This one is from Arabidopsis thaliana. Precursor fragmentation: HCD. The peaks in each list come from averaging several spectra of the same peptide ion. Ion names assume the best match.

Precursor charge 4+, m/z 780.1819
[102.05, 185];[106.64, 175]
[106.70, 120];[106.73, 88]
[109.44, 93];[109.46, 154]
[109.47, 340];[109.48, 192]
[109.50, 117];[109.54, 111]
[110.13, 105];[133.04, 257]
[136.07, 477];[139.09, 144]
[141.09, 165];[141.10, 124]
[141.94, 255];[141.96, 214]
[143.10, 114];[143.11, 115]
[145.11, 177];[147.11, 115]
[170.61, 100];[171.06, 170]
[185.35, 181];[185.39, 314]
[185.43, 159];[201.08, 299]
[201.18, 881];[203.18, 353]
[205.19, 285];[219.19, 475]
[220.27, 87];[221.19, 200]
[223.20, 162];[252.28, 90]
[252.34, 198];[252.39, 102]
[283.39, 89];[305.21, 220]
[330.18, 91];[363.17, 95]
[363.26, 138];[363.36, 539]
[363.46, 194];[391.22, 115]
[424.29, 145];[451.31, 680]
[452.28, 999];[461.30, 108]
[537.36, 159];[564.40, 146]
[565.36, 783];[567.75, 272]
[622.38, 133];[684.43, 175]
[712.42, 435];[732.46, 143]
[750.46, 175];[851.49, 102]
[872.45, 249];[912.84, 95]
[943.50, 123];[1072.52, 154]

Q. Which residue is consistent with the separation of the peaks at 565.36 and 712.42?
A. Peak-to-peak difference 147.06; matches phenylalanine (F), residue mass 147.07.

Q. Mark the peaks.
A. 452.28: b1; 565.36: b2; 451.31: y1; 136.07: imm Y; 712.42: b3; 133.04: imm C(cam); 872.45: b4; 305.21: intact tag; 102.05: imm E; 684.43: a3; 750.46: y4; 537.36: a2; 1072.52: b6; 564.40: y2; 424.29: a1; 732.46: y4-H2O; 943.50: b5; 851.49: y5

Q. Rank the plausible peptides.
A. (+304.21)-FLFC(+57.02)AEAIYK(+304.21)SQAETGEIK(+304.21) (0.99)

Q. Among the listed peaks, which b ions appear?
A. b1, b2, b3, b4, b5 and b6.

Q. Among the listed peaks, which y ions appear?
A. y1, y2, y4 and y5.